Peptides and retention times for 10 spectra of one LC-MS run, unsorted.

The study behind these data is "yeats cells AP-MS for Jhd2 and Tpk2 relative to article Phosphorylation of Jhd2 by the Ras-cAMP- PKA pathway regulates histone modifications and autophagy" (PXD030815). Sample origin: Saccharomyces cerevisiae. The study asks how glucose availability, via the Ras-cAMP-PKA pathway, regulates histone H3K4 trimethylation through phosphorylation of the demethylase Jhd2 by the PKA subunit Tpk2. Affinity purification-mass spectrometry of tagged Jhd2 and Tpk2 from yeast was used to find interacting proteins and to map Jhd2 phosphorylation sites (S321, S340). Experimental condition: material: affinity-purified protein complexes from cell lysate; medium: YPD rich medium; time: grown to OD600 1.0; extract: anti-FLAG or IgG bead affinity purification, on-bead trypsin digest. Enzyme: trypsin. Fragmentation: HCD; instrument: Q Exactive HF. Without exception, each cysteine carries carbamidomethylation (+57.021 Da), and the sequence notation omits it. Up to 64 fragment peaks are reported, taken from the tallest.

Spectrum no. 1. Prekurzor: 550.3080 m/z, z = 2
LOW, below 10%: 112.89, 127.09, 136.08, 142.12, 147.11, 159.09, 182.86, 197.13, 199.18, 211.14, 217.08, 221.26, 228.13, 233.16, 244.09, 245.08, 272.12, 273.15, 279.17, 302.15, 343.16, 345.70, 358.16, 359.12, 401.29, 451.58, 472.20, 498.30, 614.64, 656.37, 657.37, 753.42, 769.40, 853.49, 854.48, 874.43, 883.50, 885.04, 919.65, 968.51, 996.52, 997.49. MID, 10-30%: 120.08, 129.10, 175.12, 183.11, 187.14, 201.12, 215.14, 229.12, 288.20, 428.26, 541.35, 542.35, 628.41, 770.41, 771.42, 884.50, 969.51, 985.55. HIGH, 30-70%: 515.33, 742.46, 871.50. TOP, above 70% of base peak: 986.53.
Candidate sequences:
  IDENLNLLR 99%
Matched peaks: 175.12 (y1); 201.12 (a2); 217.08 (internal-DE-CO); 228.13 (internal-NL); 229.12 (b2); 244.09 (internal-EN); 245.08 (internal-DE); 288.20 (y2); 358.16 (b3); 359.12 (internal-DEN); 401.29 (y3); 472.20 (b4); 498.30 (y4-NH3); 515.33 (y4); 628.41 (y5); 742.46 (y6); 853.49 (y7-H2O); 854.48 (y7-NH3); 871.50 (y7); 968.51 (y8-H2O); 969.51 (y8-NH3); 986.53 (y8)
Eluted at 26.7 min

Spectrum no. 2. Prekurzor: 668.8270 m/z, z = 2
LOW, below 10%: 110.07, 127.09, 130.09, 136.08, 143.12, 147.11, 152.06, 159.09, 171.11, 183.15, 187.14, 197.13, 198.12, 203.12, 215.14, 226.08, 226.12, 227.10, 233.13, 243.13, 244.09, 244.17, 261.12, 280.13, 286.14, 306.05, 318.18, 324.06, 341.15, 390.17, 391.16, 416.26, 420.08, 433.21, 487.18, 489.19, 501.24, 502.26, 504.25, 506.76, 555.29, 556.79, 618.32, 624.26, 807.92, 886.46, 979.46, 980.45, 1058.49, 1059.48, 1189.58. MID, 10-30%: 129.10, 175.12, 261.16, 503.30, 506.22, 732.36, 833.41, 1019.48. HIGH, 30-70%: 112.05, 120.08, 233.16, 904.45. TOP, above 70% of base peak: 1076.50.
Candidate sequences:
  FLGDATNDSLQR 99%
Matched peaks: 120.08 (F immonium); 143.12 (internal-LG-CO); 171.11 (internal-LG); 175.12 (y1); 233.16 (a2); 244.09 (internal-GDA); 261.16 (b2); 286.14 (internal-LGD); 318.18 (b3); 416.26 (y3); 433.21 (b4); 503.30 (y4); 504.25 (b5); 618.32 (y5); 732.36 (y6); 833.41 (y7); 904.45 (y8); 1019.48 (y9); 1058.49 (y10-H2O); 1059.48 (y10-NH3); 1076.50 (y10); 1189.58 (y11)
Eluted at 18.3 min

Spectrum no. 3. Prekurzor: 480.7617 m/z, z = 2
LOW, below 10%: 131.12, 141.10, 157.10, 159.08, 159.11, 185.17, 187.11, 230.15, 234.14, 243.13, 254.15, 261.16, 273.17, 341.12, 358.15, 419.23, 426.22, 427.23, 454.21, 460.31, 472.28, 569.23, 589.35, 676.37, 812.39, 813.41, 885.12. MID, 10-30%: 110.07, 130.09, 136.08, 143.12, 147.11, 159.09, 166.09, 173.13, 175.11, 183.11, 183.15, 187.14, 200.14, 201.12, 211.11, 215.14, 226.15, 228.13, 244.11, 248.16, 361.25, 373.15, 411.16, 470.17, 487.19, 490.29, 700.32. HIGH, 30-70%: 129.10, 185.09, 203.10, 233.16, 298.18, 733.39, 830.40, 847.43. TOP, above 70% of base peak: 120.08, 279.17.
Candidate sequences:
  INGWELTK 99%
Matched peaks: 129.10 (y1-H2O); 130.09 (y1-NH3); 147.11 (y1); 159.09 (W immonium); 200.14 (a2); 211.11 (b2-NH3); 228.13 (b2); 230.15 (y2-H2O); 248.16 (y2); 358.15 (internal-NGW); 361.25 (y3); 373.15 (internal-GWE); 454.21 (b4-NH3); 472.28 (y4-H2O); 487.19 (internal-NGWE); 490.29 (y4); 676.37 (y5); 733.39 (y6); 830.40 (y7-NH3); 847.43 (y7)
Eluted at 18.8 min

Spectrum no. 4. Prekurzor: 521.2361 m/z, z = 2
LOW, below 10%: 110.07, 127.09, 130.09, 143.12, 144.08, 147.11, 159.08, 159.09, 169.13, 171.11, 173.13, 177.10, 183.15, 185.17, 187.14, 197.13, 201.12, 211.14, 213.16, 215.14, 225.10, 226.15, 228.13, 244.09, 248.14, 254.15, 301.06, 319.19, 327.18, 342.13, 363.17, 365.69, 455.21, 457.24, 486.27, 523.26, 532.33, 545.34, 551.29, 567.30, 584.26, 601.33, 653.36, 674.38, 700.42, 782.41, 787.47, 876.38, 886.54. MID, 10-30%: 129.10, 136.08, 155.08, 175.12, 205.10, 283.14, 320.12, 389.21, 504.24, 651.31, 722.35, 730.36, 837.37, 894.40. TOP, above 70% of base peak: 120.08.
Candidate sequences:
  FGDAFDVDR 99%
Matched peaks: 120.08 (F immonium); 175.12 (y1); 177.10 (a2); 205.10 (b2); 244.09 (internal-GDA); 320.12 (b3); 389.21 (y3); 504.24 (y4); 651.31 (y5); 722.35 (y6); 837.37 (y7); 876.38 (y8-H2O); 894.40 (y8)
Eluted at 22.2 min

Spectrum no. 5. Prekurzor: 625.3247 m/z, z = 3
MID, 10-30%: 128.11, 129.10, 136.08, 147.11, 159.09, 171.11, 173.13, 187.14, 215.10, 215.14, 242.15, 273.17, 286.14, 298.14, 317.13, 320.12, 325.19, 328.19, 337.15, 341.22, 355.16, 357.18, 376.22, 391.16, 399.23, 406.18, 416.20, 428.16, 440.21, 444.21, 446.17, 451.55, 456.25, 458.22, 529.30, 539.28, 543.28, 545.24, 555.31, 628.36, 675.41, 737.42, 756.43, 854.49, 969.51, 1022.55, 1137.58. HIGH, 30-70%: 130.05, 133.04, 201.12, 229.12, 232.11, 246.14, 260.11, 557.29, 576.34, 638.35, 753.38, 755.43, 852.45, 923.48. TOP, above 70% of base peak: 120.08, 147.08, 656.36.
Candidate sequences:
  VTDGALVVVDTIEGVCVQ 99%
Matched peaks: 130.05 (y1-NH3); 133.04 (C(cam) immonium); 147.08 (y1); 173.13 (a2); 187.14 (internal-TI-CO); 201.12 (b2); 215.10 (internal-VD); 215.14 (internal-TI); 229.12 (y2-NH3); 232.11 (internal-VC-CO); 242.15 (internal-GAL); 246.14 (y2); 260.11 (internal-VC); 286.14 (internal-EGV); 298.14 (b3-H2O); 317.13 (internal-GVC); 341.22 (internal-GALV); 355.16 (b4-H2O); 357.18 (internal-DGAL); 399.23 (internal-IEGV); 406.18 (y3); 444.21 (b5); 446.17 (internal-EGVC); 529.30 (a6); 539.28 (b6-H2O); 545.24 (y5-NH3); 557.29 (b6); 628.36 (a7); 638.35 (b7-H2O); 656.36 (b7); 737.42 (b8-H2O); 755.43 (b8)
Eluted at 59.3 min

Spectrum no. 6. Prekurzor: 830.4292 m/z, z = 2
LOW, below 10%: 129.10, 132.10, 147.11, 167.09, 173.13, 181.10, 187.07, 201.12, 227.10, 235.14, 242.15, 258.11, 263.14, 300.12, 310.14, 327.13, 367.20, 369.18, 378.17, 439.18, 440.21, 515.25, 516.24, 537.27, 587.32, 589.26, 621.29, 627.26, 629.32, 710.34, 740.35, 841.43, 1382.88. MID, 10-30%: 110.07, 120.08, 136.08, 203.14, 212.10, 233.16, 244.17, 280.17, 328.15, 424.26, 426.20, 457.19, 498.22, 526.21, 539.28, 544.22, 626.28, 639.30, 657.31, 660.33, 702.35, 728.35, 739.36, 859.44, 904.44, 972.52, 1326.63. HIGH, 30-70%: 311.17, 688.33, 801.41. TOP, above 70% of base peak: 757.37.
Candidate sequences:
  YVDPNVLPETESLAL 99%
Matched peaks: 132.10 (y1); 136.08 (Y immonium); 203.14 (y2); 235.14 (a2); 263.14 (b2); 310.14 (internal-PET-H2O); 311.17 (internal-PNV); 327.13 (internal-DPN); 328.15 (internal-PET); 378.17 (b3); 424.26 (internal-PNVL); 426.20 (internal-VDPN); 457.19 (internal-PETE); 544.22 (internal-PETES); 589.26 (b5); 657.31 (internal-PETESL); 688.33 (b6); 801.41 (b7); 841.43 (y8-H2O); 859.44 (y8); 972.52 (y9); 1326.63 (b12-H2O)
Eluted at 52.1 min

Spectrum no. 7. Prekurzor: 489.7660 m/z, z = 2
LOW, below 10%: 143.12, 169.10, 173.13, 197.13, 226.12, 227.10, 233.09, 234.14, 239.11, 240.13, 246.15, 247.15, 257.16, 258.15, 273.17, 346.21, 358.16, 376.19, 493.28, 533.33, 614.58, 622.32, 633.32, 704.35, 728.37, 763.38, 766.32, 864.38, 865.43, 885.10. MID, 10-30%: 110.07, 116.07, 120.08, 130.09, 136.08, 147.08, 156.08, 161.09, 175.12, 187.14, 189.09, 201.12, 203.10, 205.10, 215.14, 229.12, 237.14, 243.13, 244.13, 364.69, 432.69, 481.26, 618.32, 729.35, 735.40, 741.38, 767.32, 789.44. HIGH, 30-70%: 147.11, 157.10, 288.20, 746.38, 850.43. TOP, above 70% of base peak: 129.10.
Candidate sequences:
  KDIEFAQK 99%
Matched peaks: 120.08 (F immonium); 129.10 (y1-H2O); 130.09 (y1-NH3); 147.11 (y1); 226.12 (b2-H2O); 227.10 (b2-NH3); 244.13 (b2); 258.15 (y2-NH3); 346.21 (y3); 358.16 (internal-DIE); 481.26 (parent-NH3 2+); 493.28 (y4); 622.32 (y5); 633.32 (b5); 704.35 (b6); 735.40 (y6); 850.43 (y7)
Eluted at 7.2 min

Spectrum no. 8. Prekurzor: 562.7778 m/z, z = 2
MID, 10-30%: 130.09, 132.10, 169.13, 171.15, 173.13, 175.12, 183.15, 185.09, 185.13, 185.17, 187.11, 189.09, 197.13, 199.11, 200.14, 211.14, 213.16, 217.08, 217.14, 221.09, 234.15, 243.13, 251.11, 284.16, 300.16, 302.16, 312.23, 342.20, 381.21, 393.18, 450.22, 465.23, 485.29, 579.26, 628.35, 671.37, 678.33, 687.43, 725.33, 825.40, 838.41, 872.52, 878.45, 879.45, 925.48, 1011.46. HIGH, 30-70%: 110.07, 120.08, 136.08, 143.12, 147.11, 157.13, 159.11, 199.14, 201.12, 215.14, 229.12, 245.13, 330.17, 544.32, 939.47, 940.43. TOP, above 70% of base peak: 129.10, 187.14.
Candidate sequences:
  LADFVESESK 99%
Matched peaks: 120.08 (F immonium); 129.10 (y1-H2O); 130.09 (y1-NH3); 147.11 (y1); 157.13 (a2); 185.13 (b2); 234.15 (y2); 300.16 (b3); 450.22 (y4); 579.26 (y5); 678.33 (y6); 825.40 (y7); 940.43 (y8); 1011.46 (y9)
Eluted at 14.8 min

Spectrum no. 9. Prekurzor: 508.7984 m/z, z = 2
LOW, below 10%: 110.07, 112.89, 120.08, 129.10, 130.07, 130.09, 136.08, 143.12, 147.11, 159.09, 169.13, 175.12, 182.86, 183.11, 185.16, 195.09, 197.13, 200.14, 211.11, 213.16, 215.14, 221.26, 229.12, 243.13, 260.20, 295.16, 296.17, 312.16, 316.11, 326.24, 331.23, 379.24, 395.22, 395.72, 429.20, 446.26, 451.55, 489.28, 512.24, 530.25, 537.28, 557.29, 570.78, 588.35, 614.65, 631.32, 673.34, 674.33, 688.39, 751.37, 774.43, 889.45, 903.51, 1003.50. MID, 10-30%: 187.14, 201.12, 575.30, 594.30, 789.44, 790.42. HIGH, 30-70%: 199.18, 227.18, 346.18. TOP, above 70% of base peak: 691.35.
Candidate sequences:
  ILVPGGFGTR 99%
Matched peaks: 120.08 (F immonium); 169.13 (internal-VP-CO); 175.12 (y1); 185.16 (internal-LV-CO); 197.13 (internal-VP); 199.18 (a2); 213.16 (internal-LV); 227.18 (b2); 326.24 (b3); 346.18 (y7 2+); 395.72 (y8 2+); 537.28 (y5); 594.30 (y6); 673.34 (y7-H2O); 674.33 (y7-NH3); 691.35 (y7); 790.42 (y8); 903.51 (y9)
Eluted at 23.6 min

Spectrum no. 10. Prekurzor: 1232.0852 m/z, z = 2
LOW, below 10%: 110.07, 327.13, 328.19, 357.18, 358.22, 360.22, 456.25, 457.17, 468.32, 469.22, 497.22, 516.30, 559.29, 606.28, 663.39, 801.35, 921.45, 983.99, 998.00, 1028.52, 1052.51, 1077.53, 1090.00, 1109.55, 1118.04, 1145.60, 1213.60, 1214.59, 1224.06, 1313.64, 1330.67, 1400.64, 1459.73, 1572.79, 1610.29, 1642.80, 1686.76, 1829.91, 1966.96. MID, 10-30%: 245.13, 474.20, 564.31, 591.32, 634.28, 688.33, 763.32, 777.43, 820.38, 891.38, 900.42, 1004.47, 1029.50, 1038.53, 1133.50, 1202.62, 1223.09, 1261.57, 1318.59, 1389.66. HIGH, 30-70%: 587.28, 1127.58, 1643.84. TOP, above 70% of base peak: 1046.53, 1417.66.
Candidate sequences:
  VEMHHEQLEQGVPGDNVGFNVK 99%
Matched peaks: 110.07 (H immonium); 360.22 (y3); 469.22 (a4); 497.22 (b4); 564.31 (y5); 606.28 (a5); 634.28 (b5); 663.39 (y6); 763.32 (b6); 777.43 (y7); 891.38 (b7); 983.99 (y18 2+); 1004.47 (b8); 1028.52 (y10-H2O); 1029.50 (y10-NH3); 1046.53 (y10); 1052.51 (y19 2+); 1118.04 (y20 2+); 1127.58 (y11-H2O); 1133.50 (b9); 1145.60 (y11); 1202.62 (y12); 1223.09 (parent-H2O 2+); 1261.57 (b10); 1313.64 (y13-NH3); 1318.59 (b11); 1330.67 (y13); 1389.66 (a12); 1400.64 (b12-NH3); 1417.66 (b12); 1459.73 (y14); 1572.79 (y15); 1686.76 (b15); 1829.91 (y17); 1966.96 (y18)
Eluted at 20.3 min